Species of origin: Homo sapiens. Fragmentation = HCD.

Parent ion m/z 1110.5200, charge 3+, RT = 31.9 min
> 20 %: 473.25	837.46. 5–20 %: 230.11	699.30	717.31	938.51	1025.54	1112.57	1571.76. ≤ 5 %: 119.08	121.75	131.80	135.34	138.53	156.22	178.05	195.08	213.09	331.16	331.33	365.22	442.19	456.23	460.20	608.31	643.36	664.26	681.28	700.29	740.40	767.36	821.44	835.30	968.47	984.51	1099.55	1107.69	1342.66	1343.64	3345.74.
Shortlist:
- (pyro)-QSSVVLC(cam)SC(cam)PSPSMVRTQTESSTPPGIPGGSR - highly likely
Mods: cyclisation to pyroglutamate on the N-terminus, carbamidomethylation on C7 and carbamidomethylation on C9; Formula: C136H225N41O50S3; Intensity explained: 75%
Matched peaks: 230.11 is internal-TQ; 331.16 is internal-TQT; 365.22 is internal-PPGI; 456.23 is y5-17; 460.20 is internal-TQTE; 473.25 is y5; 643.36 is y7; 740.40 is y8; 837.46 is y9; 938.51 is y10; 1025.54 is y11; 1112.57 is y12; 1342.66 is y14; 1571.76 is y16